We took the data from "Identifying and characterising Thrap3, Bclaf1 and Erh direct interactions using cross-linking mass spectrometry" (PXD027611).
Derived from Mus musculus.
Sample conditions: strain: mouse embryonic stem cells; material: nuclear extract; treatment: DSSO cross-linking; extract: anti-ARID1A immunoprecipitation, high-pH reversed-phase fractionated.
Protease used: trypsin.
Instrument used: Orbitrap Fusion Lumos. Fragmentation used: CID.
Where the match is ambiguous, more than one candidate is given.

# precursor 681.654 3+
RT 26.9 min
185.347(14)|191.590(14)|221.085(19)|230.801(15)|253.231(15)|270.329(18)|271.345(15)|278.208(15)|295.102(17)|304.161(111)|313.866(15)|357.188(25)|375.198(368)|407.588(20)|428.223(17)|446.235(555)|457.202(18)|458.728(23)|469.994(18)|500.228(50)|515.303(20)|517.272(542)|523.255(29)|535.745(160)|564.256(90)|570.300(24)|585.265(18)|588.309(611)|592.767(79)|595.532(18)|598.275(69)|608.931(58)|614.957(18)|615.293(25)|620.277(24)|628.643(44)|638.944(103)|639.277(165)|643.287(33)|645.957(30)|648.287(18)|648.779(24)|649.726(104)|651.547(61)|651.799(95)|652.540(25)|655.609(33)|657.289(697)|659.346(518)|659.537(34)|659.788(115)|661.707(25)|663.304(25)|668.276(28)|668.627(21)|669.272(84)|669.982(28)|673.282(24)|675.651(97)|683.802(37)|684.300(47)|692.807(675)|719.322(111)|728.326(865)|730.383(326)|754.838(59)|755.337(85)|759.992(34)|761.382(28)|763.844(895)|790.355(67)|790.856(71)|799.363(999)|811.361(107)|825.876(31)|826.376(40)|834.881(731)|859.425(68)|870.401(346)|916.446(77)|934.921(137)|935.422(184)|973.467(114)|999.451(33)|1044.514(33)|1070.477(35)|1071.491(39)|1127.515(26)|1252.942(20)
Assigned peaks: y2 at 304.161, y3-H2O at 357.188, y3 at 375.198, y4-H2O at 428.223, y4 at 446.235, b4 at 457.202, y10++ at 458.728, b8++ at 500.228, y5 at 517.272, b9++ at 535.745, b10++ at 564.256, y6-H2O at 570.300, b5 at 585.265, y6 at 588.309, b11++ at 592.767, y18+++ at 614.957, y18+++ M+1 at 615.293, y14-NH3++ at 643.287, b12-H2O++ at 648.287, b12-NH3++ at 648.779, y14++ at 651.799, b12++ at 657.289, y7 at 659.346, p-H2O+++ at 675.651, b13-H2O++ at 683.802, b13-NH3++ at 684.300, b13++ at 692.807, b14-H2O++ at 719.322, b14++ at 728.326, y8 at 730.383, b15-H2O++ at 754.838, b15-NH3++ at 755.337, b15++ at 763.844, b16-H2O++ at 790.355, b16-NH3++ at 790.856, b16++ at 799.363, b17-H2O++ at 825.876, b17-H2O++ M+1 at 826.376, b17++ at 834.881, y9 at 859.425, b7 at 870.401, y10 at 916.446, b19++ at 934.921, b19++ M+1 at 935.422, y11 at 973.467, b8 at 999.451, y12 at 1044.514, b9 at 1070.477, b10 at 1127.515
Possible sequences:
#1 AEQQQREEAGGEAAAAAAER (confidence 99%)
PTMs: none
Molecular formula: C80H131N29O34
Calculated mass: 2041.9413 Da
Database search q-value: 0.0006
Organism: Mus musculus
Observed mass: 2041.940 Da